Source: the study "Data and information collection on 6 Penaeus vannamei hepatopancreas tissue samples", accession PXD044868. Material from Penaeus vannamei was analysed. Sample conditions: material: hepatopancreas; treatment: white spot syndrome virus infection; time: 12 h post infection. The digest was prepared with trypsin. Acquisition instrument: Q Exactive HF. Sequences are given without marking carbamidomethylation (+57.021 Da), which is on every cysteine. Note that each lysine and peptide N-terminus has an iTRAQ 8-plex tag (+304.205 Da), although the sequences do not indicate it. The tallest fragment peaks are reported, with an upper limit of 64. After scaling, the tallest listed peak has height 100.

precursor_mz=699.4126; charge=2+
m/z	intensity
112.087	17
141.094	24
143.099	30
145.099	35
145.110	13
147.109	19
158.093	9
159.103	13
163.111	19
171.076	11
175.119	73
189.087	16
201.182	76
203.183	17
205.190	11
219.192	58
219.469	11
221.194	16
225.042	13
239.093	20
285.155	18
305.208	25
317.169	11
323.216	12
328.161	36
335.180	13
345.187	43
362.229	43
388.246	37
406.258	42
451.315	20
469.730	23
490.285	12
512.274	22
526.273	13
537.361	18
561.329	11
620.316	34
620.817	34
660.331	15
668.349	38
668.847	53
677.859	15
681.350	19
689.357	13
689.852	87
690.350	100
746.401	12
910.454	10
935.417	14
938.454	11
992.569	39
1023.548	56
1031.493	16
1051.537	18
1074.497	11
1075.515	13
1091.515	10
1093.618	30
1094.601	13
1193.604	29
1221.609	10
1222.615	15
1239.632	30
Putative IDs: unidentified